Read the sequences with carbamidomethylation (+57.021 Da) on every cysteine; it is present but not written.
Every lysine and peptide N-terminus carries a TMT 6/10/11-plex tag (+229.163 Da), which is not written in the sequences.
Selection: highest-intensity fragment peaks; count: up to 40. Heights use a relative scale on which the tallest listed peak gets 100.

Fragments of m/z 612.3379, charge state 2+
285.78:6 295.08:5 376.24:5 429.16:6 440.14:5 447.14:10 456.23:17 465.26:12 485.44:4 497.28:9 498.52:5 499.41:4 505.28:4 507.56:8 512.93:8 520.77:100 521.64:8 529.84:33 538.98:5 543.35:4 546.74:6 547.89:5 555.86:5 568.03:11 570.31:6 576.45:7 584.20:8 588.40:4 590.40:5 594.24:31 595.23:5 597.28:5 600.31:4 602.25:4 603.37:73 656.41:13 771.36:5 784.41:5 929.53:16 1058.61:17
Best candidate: VTLLDGTEF
How sure: confident, 99%
Mods: only the fixed ones; Elemental formula: C53[13C]4H91N10[15N]O18; Mass error: -2.9 ppm; Intensity explained: 29%; Bonds covered: 5 of 8; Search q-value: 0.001; Protein: Erythrocyte membrane protein band 4.1-like 2 (Epb41l2, A0A0G2K162); Residues: 217-225
Fragment assignments:
285.78 6 unassigned
295.08 5 y2
376.24 5 unassigned
429.16 6 unassigned
440.14 5 unassigned
447.14 10 unassigned
456.23 17 unassigned
465.26 12 unassigned
485.44 4 unassigned
497.28 9 unassigned
498.52 5 unassigned
499.41 4 unassigned
505.28 4 unassigned
507.56 8 unassigned
512.93 8 unassigned
520.77 100 unassigned
521.64 8 unassigned
529.84 33 unassigned
538.98 5 unassigned
543.35 4 b3
546.74 6 unassigned
547.89 5 unassigned
555.86 5 unassigned
568.03 11 y5
570.31 6 unassigned
576.45 7 unassigned
584.20 8 unassigned
588.40 4 unassigned
590.40 5 unassigned
594.24 31 unassigned
595.23 5 unassigned
597.28 5 unassigned
600.31 4 unassigned
602.25 4 unassigned
603.37 73 parent-H2O^2
656.41 13 b4
771.36 5 b5
784.41 5 unassigned
929.53 16 b7
1058.61 17 b8

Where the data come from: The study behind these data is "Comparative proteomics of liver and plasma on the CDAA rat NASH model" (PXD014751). The biological material was derived from Rattus norvegicus. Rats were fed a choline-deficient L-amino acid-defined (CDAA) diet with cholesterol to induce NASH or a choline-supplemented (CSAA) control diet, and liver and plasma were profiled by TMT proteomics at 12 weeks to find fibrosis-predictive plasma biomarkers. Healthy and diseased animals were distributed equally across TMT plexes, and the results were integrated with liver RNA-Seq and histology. Conditions of this sample: strain: Han Wistar (RjHan:WI); time: 12 weeks on diet; diet: CDAA and CSAA animals mixed in one TMT plex. Protein cleavage by trypsin. Acquisition: CID on Orbitrap Fusion Lumos. Fragment m/z values are accurate only to about 0.5.